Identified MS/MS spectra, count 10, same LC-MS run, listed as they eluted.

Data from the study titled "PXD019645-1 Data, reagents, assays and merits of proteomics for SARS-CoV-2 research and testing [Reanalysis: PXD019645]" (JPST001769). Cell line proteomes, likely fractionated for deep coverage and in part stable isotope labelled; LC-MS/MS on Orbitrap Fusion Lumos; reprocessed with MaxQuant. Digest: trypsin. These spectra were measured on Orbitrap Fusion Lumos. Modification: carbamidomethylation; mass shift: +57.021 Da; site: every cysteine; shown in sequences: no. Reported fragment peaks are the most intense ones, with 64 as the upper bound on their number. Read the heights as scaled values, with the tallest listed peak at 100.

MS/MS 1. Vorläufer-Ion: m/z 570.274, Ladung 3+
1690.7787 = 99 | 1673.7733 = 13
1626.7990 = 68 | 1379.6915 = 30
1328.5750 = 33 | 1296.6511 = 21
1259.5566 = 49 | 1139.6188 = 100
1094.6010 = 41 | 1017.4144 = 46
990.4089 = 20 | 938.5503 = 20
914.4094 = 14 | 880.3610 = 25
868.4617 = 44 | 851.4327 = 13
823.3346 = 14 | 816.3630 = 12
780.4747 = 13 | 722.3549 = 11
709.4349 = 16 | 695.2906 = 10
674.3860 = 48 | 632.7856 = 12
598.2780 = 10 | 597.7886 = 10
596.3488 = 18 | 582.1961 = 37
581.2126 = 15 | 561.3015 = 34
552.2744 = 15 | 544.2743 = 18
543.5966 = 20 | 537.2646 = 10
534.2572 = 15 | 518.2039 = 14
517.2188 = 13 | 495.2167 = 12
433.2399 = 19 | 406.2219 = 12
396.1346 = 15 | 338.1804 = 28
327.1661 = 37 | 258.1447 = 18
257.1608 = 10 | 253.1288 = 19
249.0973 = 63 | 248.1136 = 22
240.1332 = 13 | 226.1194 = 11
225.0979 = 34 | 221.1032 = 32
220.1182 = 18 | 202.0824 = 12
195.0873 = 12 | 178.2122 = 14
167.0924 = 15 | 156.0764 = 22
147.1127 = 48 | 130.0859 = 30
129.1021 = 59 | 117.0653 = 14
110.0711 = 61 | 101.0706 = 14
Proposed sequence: QHM[Oxidation]ADLEGHLQSAQK [0.99]
Modifications: oxidation on M3 | Molecular formula: C70H113N23O25S | Calculated monoisotopic mass: 1707.7999 Da | Intensity explained: 49% | Observed mass: 1707.800 Da | Order not shown by the fragments: Q1-H2, A4-E7, S12-Q14
Matched peaks: [(101.0706, "a1"), (110.0711, "imm. H"), (129.1021, "y1-H2O"), (130.0859, "y1-NH3"), (147.1127, "y1"), (167.0924, "internal GH-CO"), (195.0873, "internal GH"), (248.1136, "b2-H2O"), (249.0973, "b2-NH3"), (257.1608, "y2-H2O"), (258.1447, "y2-NH3"), (396.1346, "b3-NH3"), (406.2219, "y7²⁺"), (433.2399, "y4"), (544.2743, "y5-NH3"), (561.3015, "y5"), (581.2126, "b5-H2O"), (582.1961, "b5-NH3"), (674.3860, "y6"), (695.2906, "b6-NH3"), (722.3549, "y13²⁺"), (823.3346, "b7-H2O"), (851.4327, "y8-NH3"), (868.4617, "y8"), (880.3610, "b8-H2O"), (1017.4144, "b9-H2O"), (1259.5566, "b11-NH3"), (1296.6511, "y12"), (1379.6915, "y13-CH4SO")]

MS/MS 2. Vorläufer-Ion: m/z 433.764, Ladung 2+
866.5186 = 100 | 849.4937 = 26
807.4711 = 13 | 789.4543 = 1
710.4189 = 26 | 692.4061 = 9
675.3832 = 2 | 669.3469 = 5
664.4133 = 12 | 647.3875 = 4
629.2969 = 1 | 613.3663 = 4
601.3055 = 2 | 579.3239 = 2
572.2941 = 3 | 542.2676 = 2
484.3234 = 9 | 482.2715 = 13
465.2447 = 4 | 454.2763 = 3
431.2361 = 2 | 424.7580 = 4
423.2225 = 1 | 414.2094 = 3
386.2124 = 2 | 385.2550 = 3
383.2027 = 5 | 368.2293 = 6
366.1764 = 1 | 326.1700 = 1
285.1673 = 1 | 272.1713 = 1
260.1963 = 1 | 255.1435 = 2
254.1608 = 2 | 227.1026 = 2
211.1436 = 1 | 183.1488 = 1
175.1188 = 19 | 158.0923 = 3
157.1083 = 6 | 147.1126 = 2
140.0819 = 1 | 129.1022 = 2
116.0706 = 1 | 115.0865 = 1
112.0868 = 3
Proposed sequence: RDPLLPR [0.85]
Modifications: none | Molecular formula: C38H67N13O10 | Calculated monoisotopic mass: 865.5134 Da | Intensity explained: 68% | Observed mass: 865.513 Da | Order not shown by the fragments: D2-L4
Matched peaks: [(112.0868, "imm. R-NH3"), (157.1083, "y1-H2O"), (158.0923, "y1-NH3"), (175.1188, "y1"), (254.1608, "y2-H2O"), (255.1435, "y2-NH3"), (272.1713, "y2"), (326.1700, "internal DPL"), (368.2293, "y3-NH3"), (385.2550, "y3"), (424.7580, "parent-H2O²⁺"), (454.2763, "a4"), (465.2447, "b4-NH3"), (482.2715, "b4"), (664.4133, "a6"), (675.3832, "b6-NH3"), (692.4061, "b6"), (710.4189, "y6"), (866.5186, "parent")]

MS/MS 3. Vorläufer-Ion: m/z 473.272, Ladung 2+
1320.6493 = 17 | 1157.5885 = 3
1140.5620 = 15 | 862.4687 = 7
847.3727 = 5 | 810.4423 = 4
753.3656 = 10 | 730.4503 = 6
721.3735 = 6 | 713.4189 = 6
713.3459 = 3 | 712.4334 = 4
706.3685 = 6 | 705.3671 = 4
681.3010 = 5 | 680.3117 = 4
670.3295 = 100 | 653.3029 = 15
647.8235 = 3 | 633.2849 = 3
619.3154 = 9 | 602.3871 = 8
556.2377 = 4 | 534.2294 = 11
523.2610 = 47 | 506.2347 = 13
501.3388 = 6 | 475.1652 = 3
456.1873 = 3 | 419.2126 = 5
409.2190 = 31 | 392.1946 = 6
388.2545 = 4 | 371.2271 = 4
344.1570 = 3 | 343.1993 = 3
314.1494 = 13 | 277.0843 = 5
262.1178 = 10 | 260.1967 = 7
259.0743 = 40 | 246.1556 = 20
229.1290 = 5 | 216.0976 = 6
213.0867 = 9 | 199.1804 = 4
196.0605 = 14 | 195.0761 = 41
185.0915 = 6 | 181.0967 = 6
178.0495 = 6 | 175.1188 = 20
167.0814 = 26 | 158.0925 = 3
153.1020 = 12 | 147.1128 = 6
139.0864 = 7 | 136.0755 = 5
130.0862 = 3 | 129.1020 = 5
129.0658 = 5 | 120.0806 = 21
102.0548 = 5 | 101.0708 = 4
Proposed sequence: TNQTLQLK [0.90]
Modifications: none | Molecular formula: C40H72N12O14 | Calculated monoisotopic mass: 944.5291 Da | Intensity explained: 10% | Observed mass: 944.529 Da | Order not shown by the fragments: T1-N2
Matched peaks: [(101.0708, "imm. Q"), (129.1020, "y1-H2O"), (130.0862, "y1-NH3"), (147.1128, "y1"), (216.0976, "b2"), (260.1967, "y2"), (344.1570, "b3"), (371.2271, "y3-NH3"), (388.2545, "y3"), (501.3388, "y4"), (602.3871, "y5"), (712.4334, "y6-H2O"), (713.4189, "y6-NH3"), (730.4503, "y6")]

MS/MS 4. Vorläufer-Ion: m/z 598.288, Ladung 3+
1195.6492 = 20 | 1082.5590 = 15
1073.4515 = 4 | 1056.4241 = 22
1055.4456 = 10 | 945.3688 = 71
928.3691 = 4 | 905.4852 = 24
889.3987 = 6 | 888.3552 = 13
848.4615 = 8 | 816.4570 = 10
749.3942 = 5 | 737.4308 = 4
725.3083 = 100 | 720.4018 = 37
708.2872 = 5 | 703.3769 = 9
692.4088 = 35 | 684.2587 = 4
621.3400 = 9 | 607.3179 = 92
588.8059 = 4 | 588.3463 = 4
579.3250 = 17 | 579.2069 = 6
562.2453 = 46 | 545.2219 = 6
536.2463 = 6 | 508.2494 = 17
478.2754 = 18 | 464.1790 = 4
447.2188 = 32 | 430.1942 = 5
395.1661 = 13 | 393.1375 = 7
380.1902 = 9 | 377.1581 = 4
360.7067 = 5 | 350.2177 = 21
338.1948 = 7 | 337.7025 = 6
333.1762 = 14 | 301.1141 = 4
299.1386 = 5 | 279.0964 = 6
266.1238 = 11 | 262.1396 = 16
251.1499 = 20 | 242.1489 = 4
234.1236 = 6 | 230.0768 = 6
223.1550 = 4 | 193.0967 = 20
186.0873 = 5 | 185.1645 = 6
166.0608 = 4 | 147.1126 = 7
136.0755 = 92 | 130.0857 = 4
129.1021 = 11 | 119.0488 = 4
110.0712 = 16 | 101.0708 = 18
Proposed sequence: VLHQELQGYYDNADK [0.99]
Modifications: none | Molecular formula: C79H117N21O27 | Calculated monoisotopic mass: 1791.8428 Da | Intensity explained: 77% | Observed mass: 1791.842 Da | Order not shown by the fragments: V1-H3
Matched peaks: [(101.0708, "imm. Q"), (110.0712, "imm. H"), (129.1021, "y1-H2O"), (130.0857, "y1-NH3"), (136.0755, "imm. Y"), (147.1126, "y1"), (185.1645, "a2"), (186.0873, "internal QG"), (223.1550, "internal LH-CO"), (230.0768, "internal DN"), (242.1489, "internal LQ"), (251.1499, "internal LH"), (262.1396, "y2"), (266.1238, "internal HQ"), (279.0964, "internal YD"), (301.1141, "internal DNA"), (333.1762, "y3"), (350.2177, "b3"), (360.7067, "b6²⁺"), (377.1581, "internal HQE-H2O"), (393.1375, "internal YDN"), (395.1661, "internal HQE"), (430.1942, "y4-NH3"), (447.2188, "y4"), (464.1790, "internal YDNA"), (478.2754, "b4"), (508.2494, "internal LHQE"), (545.2219, "y5-NH3"), (562.2453, "y5"), (579.3250, "a5"), (607.3179, "b5"), (692.4088, "a6"), (703.3769, "b6-NH3"), (708.2872, "y6-NH3"), (720.4018, "b6"), (725.3083, "y6"), (848.4615, "b7"), (905.4852, "b8"), (928.3691, "y8-NH3"), (1055.4456, "y9-H2O"), (1056.4241, "y9-NH3"), (1073.4515, "y9")]

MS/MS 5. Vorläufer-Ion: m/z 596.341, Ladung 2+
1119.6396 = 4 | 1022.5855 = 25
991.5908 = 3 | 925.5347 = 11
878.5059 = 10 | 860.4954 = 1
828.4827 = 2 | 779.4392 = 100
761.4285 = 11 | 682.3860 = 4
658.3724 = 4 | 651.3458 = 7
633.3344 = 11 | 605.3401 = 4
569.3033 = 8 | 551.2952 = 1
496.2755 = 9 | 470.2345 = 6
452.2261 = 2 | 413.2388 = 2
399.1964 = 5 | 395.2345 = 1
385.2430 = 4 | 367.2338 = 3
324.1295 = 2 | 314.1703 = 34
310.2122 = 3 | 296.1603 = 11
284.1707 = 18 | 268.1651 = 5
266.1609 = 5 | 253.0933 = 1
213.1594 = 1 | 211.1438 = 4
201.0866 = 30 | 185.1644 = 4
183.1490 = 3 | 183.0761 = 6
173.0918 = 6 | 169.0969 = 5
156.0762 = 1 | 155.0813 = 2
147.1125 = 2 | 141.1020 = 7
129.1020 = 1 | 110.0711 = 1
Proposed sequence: EALVPLVADHK [0.99]
Modifications: none | Molecular formula: C54H90N14O16 | Calculated monoisotopic mass: 1190.6659 Da | Intensity explained: 79% | Observed mass: 1190.667 Da | Order not shown by the fragments: E1-A2
Matched peaks: [(110.0711, "imm. H"), (129.1020, "y1-H2O"), (147.1125, "y1"), (173.0918, "a2"), (183.0761, "b2-H2O"), (183.1490, "internal PL-CO"), (185.1644, "internal LV-CO"), (201.0866, "b2"), (211.1438, "internal PL"), (213.1594, "internal LV"), (253.0933, "internal DH"), (266.1609, "y2-H2O"), (284.1707, "y2"), (296.1603, "b3-H2O"), (310.2122, "internal LVP"), (314.1703, "b3"), (324.1295, "internal ADH"), (385.2430, "a4"), (399.1964, "y3"), (413.2388, "b4"), (452.2261, "y4-H2O"), (470.2345, "y4"), (496.2755, "internal PLVAD"), (551.2952, "y5-H2O"), (569.3033, "y5"), (633.3344, "internal PLVADH"), (682.3860, "y6"), (761.4285, "y7-H2O"), (779.4392, "y7"), (860.4954, "y8-H2O"), (878.5059, "y8"), (991.5908, "y9")]

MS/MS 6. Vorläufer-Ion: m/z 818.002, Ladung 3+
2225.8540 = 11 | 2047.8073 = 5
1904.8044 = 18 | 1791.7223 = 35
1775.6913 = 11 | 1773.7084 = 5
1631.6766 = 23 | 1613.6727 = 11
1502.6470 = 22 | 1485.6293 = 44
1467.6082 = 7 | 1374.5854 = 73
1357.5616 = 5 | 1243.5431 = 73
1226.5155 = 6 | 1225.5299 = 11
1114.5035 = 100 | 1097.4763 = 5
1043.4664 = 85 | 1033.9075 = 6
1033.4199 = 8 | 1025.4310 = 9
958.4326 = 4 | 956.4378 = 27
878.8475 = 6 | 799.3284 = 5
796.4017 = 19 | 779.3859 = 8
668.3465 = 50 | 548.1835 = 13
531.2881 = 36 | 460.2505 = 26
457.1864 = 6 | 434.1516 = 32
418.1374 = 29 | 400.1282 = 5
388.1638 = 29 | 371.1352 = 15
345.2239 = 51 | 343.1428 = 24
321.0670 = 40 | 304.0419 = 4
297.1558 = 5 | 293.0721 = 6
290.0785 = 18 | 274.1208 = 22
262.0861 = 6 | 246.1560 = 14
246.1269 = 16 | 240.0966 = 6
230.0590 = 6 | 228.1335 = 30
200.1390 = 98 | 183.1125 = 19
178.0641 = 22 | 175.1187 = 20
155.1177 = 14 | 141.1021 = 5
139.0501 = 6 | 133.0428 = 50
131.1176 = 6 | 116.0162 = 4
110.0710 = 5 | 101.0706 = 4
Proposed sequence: NLCCLCEQMEASCQHADVAR [0.99]
Modifications: only the fixed ones | Molecular formula: C94H154N32O35S5 | Calculated monoisotopic mass: 2450.9858 Da | Intensity explained: 84% | Observed mass: 2450.984 Da | Order not shown by the fragments: N1-L2
Matched peaks: [(101.0706, "imm. Q"), (110.0710, "imm. H"), (133.0428, "imm. C(cam)"), (175.1187, "y1"), (200.1390, "a2"), (228.1335, "b2"), (246.1269, "internal LC-CO"), (246.1560, "y2"), (262.0861, "internal CE-CO"), (274.1208, "internal LC"), (290.0785, "internal CE"), (293.0721, "internal CC-CO"), (321.0670, "internal CC"), (345.2239, "y3"), (371.1352, "b3-NH3"), (388.1638, "b3"), (400.1282, "internal CEQ-H2O"), (418.1374, "internal CEQ"), (434.1516, "internal LCC"), (460.2505, "y4"), (531.2881, "y5"), (668.3465, "y6"), (796.4017, "y7"), (956.4378, "y8"), (1043.4664, "y9"), (1097.4763, "y10-NH3"), (1114.5035, "y10"), (1225.5299, "y11-H2O"), (1226.5155, "y11-NH3"), (1243.5431, "y11"), (1357.5616, "y12-NH3"), (1374.5854, "y12"), (1485.6293, "y13-NH3"), (1502.6470, "y13"), (1613.6727, "y14-H2O"), (1631.6766, "y14"), (1773.7084, "y15-H2O"), (1791.7223, "y15"), (1904.8044, "y16"), (2047.8073, "y17-NH3")]

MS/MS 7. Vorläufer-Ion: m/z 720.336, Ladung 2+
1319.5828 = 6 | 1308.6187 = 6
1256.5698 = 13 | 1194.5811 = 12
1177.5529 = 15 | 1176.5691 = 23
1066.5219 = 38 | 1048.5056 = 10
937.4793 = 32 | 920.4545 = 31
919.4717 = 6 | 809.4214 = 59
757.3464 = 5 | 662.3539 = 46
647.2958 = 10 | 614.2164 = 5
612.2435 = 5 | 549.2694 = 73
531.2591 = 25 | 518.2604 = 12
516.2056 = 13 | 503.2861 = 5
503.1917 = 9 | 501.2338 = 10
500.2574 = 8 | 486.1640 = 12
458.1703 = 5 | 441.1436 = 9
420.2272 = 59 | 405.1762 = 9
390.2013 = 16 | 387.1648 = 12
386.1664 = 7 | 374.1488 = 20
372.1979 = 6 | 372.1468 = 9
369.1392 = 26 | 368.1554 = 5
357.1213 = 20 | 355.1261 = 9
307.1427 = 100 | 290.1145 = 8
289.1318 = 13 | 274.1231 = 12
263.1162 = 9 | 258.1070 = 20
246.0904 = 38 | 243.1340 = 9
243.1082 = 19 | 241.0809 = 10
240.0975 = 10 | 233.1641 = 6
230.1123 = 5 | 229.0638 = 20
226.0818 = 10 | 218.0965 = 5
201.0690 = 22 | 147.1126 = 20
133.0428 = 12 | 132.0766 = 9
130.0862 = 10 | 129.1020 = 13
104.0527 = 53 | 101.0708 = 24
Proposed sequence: MNQEQFIELCK [0.99]
Modifications: only the fixed ones | Molecular formula: C61H98N16O20S2 | Calculated monoisotopic mass: 1438.6585 Da | Intensity explained: 82% | Observed mass: 1438.657 Da | Order not shown by the fragments: none
Matched peaks: [(101.0708, "imm. Q"), (104.0527, "imm. M"), (129.1020, "y1-H2O"), (130.0862, "y1-NH3"), (133.0428, "imm. C(cam)"), (147.1126, "y1"), (218.0965, "a2"), (229.0638, "b2-NH3"), (230.1123, "internal QE-CO"), (240.0975, "internal QE-H2O"), (243.1082, "internal NQ"), (243.1340, "internal IE"), (246.0904, "b2"), (258.1070, "internal QE"), (274.1231, "internal LC"), (289.1318, "y2-H2O"), (290.1145, "y2-NH3"), (307.1427, "y2"), (357.1213, "b3-NH3"), (368.1554, "internal QEQ-H2O"), (374.1488, "b3"), (386.1664, "internal QEQ"), (387.1648, "internal EQF-H2O"), (390.2013, "internal FIE"), (405.1762, "internal EQF"), (420.2272, "y3"), (486.1640, "b4-NH3"), (503.1917, "b4"), (503.2861, "internal FIEL"), (518.2604, "internal EQFI"), (531.2591, "y4-H2O"), (549.2694, "y4"), (662.3539, "y5"), (809.4214, "y6"), (919.4717, "y7-H2O"), (920.4545, "y7-NH3"), (937.4793, "y7"), (1048.5056, "y8-H2O"), (1066.5219, "y8"), (1176.5691, "y9-H2O"), (1177.5529, "y9-NH3"), (1194.5811, "y9"), (1308.6187, "y10")]

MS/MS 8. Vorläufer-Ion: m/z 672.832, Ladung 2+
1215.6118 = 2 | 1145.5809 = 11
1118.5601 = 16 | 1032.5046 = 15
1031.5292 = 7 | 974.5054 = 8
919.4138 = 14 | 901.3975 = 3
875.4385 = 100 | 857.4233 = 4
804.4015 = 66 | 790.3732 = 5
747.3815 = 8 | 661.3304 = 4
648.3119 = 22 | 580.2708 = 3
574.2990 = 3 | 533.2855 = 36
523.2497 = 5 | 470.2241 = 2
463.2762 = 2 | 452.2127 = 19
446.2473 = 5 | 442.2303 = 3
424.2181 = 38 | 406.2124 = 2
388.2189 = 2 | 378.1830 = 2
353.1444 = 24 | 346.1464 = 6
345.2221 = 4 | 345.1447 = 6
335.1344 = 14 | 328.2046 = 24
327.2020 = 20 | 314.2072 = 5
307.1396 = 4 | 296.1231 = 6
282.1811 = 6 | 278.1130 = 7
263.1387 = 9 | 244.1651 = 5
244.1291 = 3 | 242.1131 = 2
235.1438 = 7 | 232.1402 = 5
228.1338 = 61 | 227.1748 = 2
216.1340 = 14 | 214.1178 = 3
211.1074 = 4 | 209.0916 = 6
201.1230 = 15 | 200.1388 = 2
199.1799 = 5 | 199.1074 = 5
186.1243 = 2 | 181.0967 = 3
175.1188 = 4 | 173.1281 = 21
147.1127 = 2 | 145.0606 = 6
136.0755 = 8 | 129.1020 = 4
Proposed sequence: EPSGVAGVDGMLGR [0.99]
Modifications: none | Molecular formula: C55H93N17O20S | Calculated monoisotopic mass: 1343.6503 Da | Intensity explained: 61% | Observed mass: 1343.649 Da | Order not shown by the fragments: G10-M11
Matched peaks: [(145.0606, "internal SG"), (175.1188, "y1"), (199.1074, "a2"), (209.0916, "b2-H2O"), (228.1338, "internal GVA"), (232.1402, "y2"), (242.1131, "internal PSG"), (244.1291, "internal SGV"), (296.1231, "b3-H2O"), (327.2020, "internal VAGV"), (345.2221, "y3"), (353.1444, "b4-H2O"), (442.2303, "a5"), (452.2127, "b5-H2O"), (470.2241, "b5"), (523.2497, "b6-H2O"), (533.2855, "y5"), (580.2708, "b7-H2O"), (648.3119, "y6"), (747.3815, "y7"), (804.4015, "y8"), (857.4233, "y9-H2O"), (875.4385, "y9"), (974.5054, "y10"), (1031.5292, "y11"), (1118.5601, "y12"), (1215.6118, "y13")]

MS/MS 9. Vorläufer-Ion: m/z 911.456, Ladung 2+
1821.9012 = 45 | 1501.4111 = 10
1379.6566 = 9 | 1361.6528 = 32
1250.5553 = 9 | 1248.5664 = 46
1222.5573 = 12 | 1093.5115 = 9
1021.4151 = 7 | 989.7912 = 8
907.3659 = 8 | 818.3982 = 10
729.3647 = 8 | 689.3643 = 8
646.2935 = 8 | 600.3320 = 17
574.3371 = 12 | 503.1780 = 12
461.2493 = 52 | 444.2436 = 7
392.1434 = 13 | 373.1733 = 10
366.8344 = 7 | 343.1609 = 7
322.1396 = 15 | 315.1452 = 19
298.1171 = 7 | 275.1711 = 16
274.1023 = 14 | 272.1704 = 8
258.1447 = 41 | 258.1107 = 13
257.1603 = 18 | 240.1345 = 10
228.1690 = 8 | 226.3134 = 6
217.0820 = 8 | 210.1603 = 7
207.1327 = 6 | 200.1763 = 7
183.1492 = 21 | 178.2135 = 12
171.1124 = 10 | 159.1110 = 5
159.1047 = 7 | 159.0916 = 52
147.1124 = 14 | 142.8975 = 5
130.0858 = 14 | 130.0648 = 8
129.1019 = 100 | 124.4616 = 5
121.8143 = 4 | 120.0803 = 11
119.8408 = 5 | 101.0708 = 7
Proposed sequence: KVSEGVEQFEDIWQK [0.99]
Modifications: none | Molecular formula: C82H124N20O27 | Calculated monoisotopic mass: 1820.8945 Da | Intensity explained: 72% | Observed mass: 1820.897 Da | Order not shown by the fragments: K1-V2, S3-E4, G5-V6, Q8-F9
Matched peaks: [(101.0708, "imm. Q"), (120.0803, "imm. F"), (129.1019, "y1-H2O"), (130.0858, "y1-NH3"), (147.1124, "y1"), (159.0916, "imm. W"), (200.1763, "a2"), (210.1603, "b2-H2O"), (217.0820, "internal SE"), (228.1690, "b2"), (257.1603, "y2-H2O"), (258.1447, "y2-NH3"), (274.1023, "internal SEG"), (275.1711, "y2"), (315.1452, "internal WQ"), (392.1434, "internal FED"), (444.2436, "b4"), (461.2493, "y3"), (574.3371, "y4"), (600.3320, "b6"), (689.3643, "y5"), (729.3647, "b7"), (818.3982, "y6"), (1093.5115, "y8"), (1222.5573, "y9"), (1248.5664, "b11"), (1361.6528, "b12"), (1821.9012, "parent")]

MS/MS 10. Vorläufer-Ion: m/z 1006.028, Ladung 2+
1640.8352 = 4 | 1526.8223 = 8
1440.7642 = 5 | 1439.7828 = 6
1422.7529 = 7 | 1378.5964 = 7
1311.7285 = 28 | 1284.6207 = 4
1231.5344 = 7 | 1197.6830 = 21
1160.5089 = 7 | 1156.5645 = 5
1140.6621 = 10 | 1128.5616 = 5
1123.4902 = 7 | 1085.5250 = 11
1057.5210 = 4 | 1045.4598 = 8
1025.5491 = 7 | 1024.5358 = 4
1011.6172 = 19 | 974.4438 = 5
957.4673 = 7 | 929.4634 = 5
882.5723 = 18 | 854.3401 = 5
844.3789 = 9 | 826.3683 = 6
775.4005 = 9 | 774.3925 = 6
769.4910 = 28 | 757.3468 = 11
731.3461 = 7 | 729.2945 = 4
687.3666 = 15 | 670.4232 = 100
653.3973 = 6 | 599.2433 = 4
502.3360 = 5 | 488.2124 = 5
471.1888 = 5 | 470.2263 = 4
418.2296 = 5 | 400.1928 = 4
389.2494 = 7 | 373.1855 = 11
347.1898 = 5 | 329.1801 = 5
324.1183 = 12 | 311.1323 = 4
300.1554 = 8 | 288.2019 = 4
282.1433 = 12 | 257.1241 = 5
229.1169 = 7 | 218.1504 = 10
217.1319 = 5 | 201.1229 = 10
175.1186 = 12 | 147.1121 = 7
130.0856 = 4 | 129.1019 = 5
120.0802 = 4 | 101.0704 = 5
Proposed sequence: EVAANSQNGEEIVPALTLR [0.99]
Modifications: none | Molecular formula: C85H143N25O31 | Calculated monoisotopic mass: 2010.0382 Da | Intensity explained: 54% | Observed mass: 2010.041 Da | Order not shown by the fragments: E1-V2, A4-N5, P14-A15
Matched peaks: [(101.0704, "imm. Q"), (175.1186, "y1"), (201.1229, "a2"), (229.1169, "b2"), (257.1241, "internal AAN"), (282.1433, "b3-H2O"), (288.2019, "y2"), (300.1554, "b3"), (389.2494, "y3"), (502.3360, "y4"), (653.3973, "y6-NH3"), (670.4232, "y6"), (769.4910, "y7"), (882.5723, "y8"), (1011.6172, "y9"), (1140.6621, "y10"), (1197.6830, "y11"), (1311.7285, "y12"), (1422.7529, "y13-NH3"), (1439.7828, "y13"), (1526.8223, "y14")]